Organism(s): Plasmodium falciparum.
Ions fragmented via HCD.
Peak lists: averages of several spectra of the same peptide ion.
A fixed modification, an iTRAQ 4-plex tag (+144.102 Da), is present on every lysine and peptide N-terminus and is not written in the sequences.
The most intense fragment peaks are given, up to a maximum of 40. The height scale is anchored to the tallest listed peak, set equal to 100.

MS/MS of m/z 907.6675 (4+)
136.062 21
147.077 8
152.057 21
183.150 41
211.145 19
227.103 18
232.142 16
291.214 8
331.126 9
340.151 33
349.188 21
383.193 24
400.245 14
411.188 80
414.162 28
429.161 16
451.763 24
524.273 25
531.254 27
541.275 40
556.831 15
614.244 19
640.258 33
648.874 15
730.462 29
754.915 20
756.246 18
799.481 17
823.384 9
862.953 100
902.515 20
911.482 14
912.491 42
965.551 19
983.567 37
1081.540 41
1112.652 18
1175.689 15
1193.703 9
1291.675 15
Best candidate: SPSDVKPLPSPDTDVPLS(+79.97)SVEIENPETS(+79.97)DQ
Probability: 0.35
Runners-up: SPSDVKPLPSPDTDVPLSS(+79.97)VEIENPETS(+79.97)DQ [0.35]; SPSDVKPLPSPDTDVPLS(+79.97)SVEIENPET(+79.97)SDQ [0.05]; SPSDVKPLPSPDTDVPLSS(+79.97)VEIENPET(+79.97)SDQ [0.05]; none of these [0.20]
The peaks do not settle the modification site.
Identified fragments for the leading candidate:
- y1, 147.077
- b1, 232.142
- y3-H3PO4, 331.126
- internal PDTD, 429.161
- b6²⁺, 451.763
- b4, 531.254
- b8²⁺, 556.831
- b10²⁺, 648.874
- b12²⁺, 754.915
- y6, 756.246
- b14²⁺, 862.953
- b6, 902.515
- b15²⁺, 912.491
- b8, 1112.652